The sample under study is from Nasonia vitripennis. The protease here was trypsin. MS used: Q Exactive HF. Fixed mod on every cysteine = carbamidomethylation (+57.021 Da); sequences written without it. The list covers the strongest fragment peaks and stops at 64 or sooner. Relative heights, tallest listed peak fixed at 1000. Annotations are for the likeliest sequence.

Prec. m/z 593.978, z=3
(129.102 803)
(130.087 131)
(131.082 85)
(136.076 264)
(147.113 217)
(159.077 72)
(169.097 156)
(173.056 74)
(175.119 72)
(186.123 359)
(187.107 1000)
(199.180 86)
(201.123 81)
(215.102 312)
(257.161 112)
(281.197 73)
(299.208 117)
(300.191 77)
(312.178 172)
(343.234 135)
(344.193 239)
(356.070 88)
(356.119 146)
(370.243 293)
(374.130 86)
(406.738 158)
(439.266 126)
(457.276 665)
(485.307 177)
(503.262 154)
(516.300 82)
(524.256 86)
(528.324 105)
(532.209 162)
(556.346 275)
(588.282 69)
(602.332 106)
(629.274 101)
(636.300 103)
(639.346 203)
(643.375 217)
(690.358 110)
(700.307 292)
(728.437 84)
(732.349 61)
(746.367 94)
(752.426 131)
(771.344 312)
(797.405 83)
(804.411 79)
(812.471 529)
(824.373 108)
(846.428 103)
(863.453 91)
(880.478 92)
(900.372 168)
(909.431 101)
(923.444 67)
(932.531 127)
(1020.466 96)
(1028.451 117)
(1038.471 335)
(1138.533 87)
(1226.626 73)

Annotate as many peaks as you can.
187.107 -> y(2) | 1038.471 -> b(10) | 215.102 -> b(2) | 370.243 -> AGKI internal | 556.346 -> y(6) | 136.076 -> immonium Y | 344.193 -> TGKG internal | 643.375 -> y(7) | 485.307 -> y(5) | 169.097 -> y(2)-H2O | 299.208 -> GKI internal | 257.161 -> AGK internal | 909.431 -> b(9) | 1020.466 -> b(10)-H2O | 746.367 -> b(8) | 797.405 -> b(16)^2 | 300.191 -> y(3) | 732.349 -> b(15)-NH3^2

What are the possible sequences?
VDSTGKGTYEVSAGKIPA (very high, 99%)
Likely interfering peptide: GDGGSPLVCPVK/2 at m/z 593.30, with 147.113 -> y(1) | 173.056 -> b(2) | 343.234 -> y(3) | 374.130 -> b(5) | 503.262 -> y(4) | 602.332 -> y(5) | 812.471 -> y(7)